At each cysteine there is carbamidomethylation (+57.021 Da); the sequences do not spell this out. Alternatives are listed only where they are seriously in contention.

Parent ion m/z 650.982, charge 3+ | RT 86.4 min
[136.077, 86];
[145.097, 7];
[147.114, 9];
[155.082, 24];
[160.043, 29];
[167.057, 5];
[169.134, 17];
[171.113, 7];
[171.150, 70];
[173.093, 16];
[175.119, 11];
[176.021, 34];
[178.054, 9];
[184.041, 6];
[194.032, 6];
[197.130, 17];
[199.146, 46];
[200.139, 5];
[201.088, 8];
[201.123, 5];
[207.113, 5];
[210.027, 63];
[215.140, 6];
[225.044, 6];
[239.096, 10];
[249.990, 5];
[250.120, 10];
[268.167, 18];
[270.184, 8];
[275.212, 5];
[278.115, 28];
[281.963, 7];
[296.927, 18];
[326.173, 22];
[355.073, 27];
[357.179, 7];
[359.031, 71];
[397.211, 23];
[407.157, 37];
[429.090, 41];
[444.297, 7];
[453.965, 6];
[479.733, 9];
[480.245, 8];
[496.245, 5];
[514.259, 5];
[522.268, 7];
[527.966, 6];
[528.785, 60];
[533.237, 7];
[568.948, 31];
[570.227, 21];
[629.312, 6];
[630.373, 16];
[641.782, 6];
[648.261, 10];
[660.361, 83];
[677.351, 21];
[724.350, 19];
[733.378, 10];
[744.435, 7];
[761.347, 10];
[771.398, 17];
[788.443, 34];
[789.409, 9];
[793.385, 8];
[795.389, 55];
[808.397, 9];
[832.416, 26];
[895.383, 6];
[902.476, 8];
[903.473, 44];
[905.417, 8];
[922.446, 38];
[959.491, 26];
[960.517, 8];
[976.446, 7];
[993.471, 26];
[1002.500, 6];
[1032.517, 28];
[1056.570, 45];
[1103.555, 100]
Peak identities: [(136.077, "imm Y"), (147.114, "y1"), (250.120, "a2"), (268.167, "internal PGL"), (278.115, "b2"), (326.173, "internal PVE"), (397.211, "internal EPGL"), (407.157, "b3"), (480.245, "internal PVEPG"), (528.785, "y10++"), (570.227, "b4"), (660.361, "y6"), (771.398, "y7-H2O"), (789.409, "y7"), (895.383, "b7"), (902.476, "y8"), (959.491, "y9"), (1056.570, "y10")]
Candidate sequences:
  NYEYPVEPGLEPSETVK: very high, 99%
PTMs: none
Chemical formula: C88H131N19O31
Share of listed intensity explained: 30%
Backbone bonds with an ion: 9 of 16
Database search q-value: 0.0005
Observed mass: 1949.924 Da
Residues whose order the peaks leave open: N1-Y2, P5-E7, P12-V16
Probably mixed in: VVAEDGTWGLVR (2+), giving y1 175.119, b2 199.146, b3 270.184, y4 444.297, y5 630.373, y7 788.443, y8 903.473, y9 1032.517, y10 1103.555

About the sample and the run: Digestion was done with trypsin. Which instrument? Q Exactive.